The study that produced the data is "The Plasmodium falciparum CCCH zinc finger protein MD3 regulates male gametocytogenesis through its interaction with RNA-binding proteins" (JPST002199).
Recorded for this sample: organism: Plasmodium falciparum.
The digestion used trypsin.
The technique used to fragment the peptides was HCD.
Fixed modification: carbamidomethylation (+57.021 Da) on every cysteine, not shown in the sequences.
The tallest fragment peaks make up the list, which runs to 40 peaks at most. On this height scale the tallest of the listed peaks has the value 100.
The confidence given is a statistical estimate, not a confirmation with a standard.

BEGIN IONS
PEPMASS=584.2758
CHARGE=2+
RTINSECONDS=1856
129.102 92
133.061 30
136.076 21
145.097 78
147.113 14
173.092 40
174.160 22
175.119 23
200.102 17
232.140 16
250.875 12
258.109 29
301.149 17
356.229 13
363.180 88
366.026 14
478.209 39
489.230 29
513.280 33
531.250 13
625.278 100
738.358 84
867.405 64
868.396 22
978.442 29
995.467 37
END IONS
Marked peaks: 145.097: a2, 173.092: b2, 175.119: y1, 200.102: internal AQ, 232.140: y2, 258.109: internal QE, 301.149: b3, 363.180: y3, 478.209: y4, 489.230: y8-H2O++, 625.278: y5, 738.358: y6, 867.405: y7, 978.442: y8-NH3, 995.467: y8
Ranked matches:
1. TAQELFDMGR, 0.99
Chemical formula: C49H78N14O17S | Monoisotopic mass: 1166.5390 Da | Mass error: -1.7 ppm | Matched intensity: 71% | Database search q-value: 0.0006 | Measured neutral mass: 1166.537 Da